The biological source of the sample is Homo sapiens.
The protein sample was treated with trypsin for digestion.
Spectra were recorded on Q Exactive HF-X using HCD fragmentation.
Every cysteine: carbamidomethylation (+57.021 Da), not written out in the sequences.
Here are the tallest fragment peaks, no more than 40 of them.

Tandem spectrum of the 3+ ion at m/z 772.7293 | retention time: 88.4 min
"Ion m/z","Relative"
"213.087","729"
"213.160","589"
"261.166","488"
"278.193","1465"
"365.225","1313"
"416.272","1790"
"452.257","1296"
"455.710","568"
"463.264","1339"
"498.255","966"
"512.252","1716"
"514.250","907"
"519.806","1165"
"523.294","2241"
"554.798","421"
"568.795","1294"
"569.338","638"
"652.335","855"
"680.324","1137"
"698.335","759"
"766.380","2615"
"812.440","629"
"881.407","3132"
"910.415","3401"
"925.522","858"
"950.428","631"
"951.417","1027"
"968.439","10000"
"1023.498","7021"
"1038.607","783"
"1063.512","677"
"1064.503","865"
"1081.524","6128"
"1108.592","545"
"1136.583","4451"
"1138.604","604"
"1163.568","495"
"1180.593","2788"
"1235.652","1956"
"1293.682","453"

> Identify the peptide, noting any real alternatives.
GR[Label:13C(6)]LT[Phospho]PSPDIIVLSDNEASSPR[Label:13C(6)]
Assignment confidence: 0.95
Runners-up: n/a

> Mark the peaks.
* 278.19 = y2
* 365.23 = y3
* 452.26 = y4
* 523.29 = y5
* 652.34 = y6
* 766.38 = y7
* 881.41 = y8
* 968.44 = y9
* 1081.52 = y10
* 1180.59 = y11
* 1293.68 = y12
* 514.25 = b4
* 698.34 = b6
* 910.42 = b8
* 455.71 = b8 2+
* 1023.50 = b9
* 512.25 = b9 2+
* 1136.58 = b10
* 568.80 = b10 2+
* 1235.65 = b11
* 261.17 = y2-NH3
* 950.43 = y9-H2O
* 951.42 = y9-NH3
* 1063.51 = y10-H2O
* 1064.50 = y10-NH3
* 1163.57 = y11-NH3
* 416.27 = b4-H3PO4
* 680.32 = b6-H2O
* 812.44 = b8-H3PO4
* 925.52 = b9-H3PO4
* 463.26 = b9-H3PO4 2+
* 1038.61 = b10-H3PO4
* 519.81 = b10-H3PO4 2+
* 569.34 = b11-H3PO4 2+
* 1108.59 = a10
* 213.09 = int PD
* 213.16 = int IV

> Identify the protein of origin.
Transcriptional repressor p66-beta (GATAD2B, Q8WXI9), residues 117 to 137.

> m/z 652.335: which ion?
m/z 652.335: y6, the last 6 residues (EASSPR), charge 1+.

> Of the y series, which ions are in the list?
y2, y3, y4, y5, y6, y7, y8, y9, y10, y11 and y12.